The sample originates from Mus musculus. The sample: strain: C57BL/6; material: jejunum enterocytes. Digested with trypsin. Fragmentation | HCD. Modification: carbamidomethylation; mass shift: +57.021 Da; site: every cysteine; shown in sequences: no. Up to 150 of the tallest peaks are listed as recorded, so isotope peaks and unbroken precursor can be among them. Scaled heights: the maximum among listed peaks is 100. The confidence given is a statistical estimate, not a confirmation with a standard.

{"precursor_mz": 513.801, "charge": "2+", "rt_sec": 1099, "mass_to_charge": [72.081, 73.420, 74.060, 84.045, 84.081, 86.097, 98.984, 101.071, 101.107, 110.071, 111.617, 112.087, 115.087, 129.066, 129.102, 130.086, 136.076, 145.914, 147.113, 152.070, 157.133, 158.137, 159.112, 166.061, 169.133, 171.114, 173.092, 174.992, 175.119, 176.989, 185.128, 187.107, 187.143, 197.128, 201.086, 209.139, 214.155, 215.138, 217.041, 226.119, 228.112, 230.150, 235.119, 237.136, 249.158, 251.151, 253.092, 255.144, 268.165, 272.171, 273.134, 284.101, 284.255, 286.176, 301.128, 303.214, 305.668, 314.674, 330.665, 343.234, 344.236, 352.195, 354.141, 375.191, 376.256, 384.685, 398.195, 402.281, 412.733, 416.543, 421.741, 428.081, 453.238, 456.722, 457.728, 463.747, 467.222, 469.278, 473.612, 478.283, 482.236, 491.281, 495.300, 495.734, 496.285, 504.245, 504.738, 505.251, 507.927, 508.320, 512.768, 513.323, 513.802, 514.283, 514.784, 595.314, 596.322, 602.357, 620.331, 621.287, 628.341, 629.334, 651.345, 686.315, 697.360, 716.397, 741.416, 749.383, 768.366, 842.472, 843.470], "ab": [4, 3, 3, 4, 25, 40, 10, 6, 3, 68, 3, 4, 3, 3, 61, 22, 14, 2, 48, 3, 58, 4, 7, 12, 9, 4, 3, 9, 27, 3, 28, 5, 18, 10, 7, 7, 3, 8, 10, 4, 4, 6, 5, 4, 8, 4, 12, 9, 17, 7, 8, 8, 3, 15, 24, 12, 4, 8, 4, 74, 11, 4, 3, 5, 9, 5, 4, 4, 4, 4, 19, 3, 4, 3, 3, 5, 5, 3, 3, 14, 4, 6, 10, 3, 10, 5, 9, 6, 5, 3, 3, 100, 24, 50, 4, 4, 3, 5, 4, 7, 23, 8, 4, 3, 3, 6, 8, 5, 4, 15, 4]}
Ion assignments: Imm-T at 74.060, Imm-K-NH3 at 84.081, Imm-L/I at 86.097, Imm-K at 101.107, Imm-H at 110.071, y1-H2O at 129.102, y1-NH3 at 130.086, y1 at 147.113, a2 at 157.133, a2 iso1 at 158.137, b2 at 185.128, b3-H2O at 268.165, b3 at 286.176, y5-H2O^2 at 305.668, y5^2 at 314.674, int. TIH at 352.195, int. HDT at 354.141, y3 at 376.256, y7-H2O^2 at 412.733, y7^2 at 421.741, int. TIHD at 467.222, y8-H2O^2 at 469.278, y8^2 at 478.283, int. HDTK at 482.236, y4 at 491.281, prec^2 at 513.802, y5 at 628.341, b6 at 651.345, y7 at 842.472, y7 iso1 at 843.470
Call: ALTIHDTKK
P(correct): 99%
Modified residues: none | Share of listed intensity explained: 43% | Backbone bonds with an ion: 7 of 8 | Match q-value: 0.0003 | From protein: Ubiquitin-like modifier-activating enzyme 6 (Uba6, Q8C7R4) | Taxon: Mus musculus | Measured neutral mass: 1025.587 Da